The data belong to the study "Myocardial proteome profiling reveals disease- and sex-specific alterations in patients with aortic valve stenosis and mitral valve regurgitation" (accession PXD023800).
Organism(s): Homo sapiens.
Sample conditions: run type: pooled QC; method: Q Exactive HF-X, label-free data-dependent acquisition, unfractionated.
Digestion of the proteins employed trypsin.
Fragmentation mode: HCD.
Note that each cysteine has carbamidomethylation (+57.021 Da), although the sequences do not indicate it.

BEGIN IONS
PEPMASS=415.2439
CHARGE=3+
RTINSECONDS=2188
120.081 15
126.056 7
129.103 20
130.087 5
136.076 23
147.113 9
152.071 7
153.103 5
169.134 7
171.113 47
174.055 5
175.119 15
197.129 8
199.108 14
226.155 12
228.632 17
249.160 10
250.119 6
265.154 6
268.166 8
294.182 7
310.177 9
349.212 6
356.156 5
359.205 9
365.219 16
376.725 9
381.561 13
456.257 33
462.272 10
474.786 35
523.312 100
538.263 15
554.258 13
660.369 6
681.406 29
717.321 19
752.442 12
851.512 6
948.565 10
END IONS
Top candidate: TPPPVAPKPPSR 0.99
PTMs: none
Elemental formula: C57H94N16O15
Theoretical neutral mass: 1242.7085 Da
Cleavages seen: 10 of 11
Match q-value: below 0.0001
From protein: Synaptopodin 2-like protein (SYNPO2L, Q9H987)
Organism: Homo sapiens
Order not shown by the fragments: P10-S11
Matched peaks: 523.31 y10^2, 171.11 a2, 474.79 y9^2, 456.26 y4, 681.41 y6, 228.63 y4^2, 365.22 PPVA internal, 175.12 y1, 199.11 b2, 381.56 y11^3, 752.44 y7, 226.16 PK internal, 948.57 y9, 462.27 PPPVA internal, 376.73 y7^2, 359.21 y3, 268.17 a3, 197.13 PV internal, 294.18 PPV internal, 169.13 PV-CO internal, 349.21 y10^3, 851.51 y8, 660.37 b7